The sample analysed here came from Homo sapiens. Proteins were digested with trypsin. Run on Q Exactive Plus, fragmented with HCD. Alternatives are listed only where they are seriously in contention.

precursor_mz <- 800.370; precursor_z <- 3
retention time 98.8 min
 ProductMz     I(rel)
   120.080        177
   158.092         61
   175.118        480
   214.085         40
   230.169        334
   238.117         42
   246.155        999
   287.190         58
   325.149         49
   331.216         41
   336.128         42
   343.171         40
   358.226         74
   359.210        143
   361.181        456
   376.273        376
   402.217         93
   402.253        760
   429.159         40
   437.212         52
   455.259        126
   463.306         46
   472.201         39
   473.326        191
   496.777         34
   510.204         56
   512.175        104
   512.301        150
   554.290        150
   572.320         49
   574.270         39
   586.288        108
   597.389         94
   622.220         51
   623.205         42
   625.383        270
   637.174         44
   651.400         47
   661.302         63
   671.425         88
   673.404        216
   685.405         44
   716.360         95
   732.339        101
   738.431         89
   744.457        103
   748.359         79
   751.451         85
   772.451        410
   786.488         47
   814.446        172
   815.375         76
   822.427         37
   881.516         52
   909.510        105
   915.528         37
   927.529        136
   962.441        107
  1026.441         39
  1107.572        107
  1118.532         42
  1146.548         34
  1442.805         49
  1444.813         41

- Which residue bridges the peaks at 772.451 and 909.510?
  Here the gap is 137.059, a match for histidine (H) with its residue mass of 137.059.

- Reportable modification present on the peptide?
  Yes, list a TMT 6/10/11-plex tag on the N-terminus, oxidation on M7 and trioxidation on C16.

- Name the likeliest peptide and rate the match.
  1) [TMT6plex]-GPQLFHM[Oxidation]DPSGTFVQC[Trioxidation]DAR: 90%

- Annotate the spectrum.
  Imm-F	120.080
y1-NH3	158.092
y1	175.118
tag ion	230.169
y2	246.155
b1	287.190
y3-H2O	343.171
y3	361.181
b6²⁺	455.259
y4	512.175
b3	512.301
b8²⁺	586.288
a4	597.389
y5-H2O	622.220
y5-NH3	623.205
b4	625.383
a5	744.457
b12-H2O²⁺	748.359
b5	772.451
a6	881.516
b6	909.510
b8-CH4SO	1107.572

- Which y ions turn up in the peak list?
  y1, y2, y3 and y4.

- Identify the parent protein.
  Proteasome subunit alpha type-5 (PSMA5, P28066), residues 150 to 168.

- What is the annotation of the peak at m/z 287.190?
  m/z 287.190: b1, the first residue (G), charge 1+.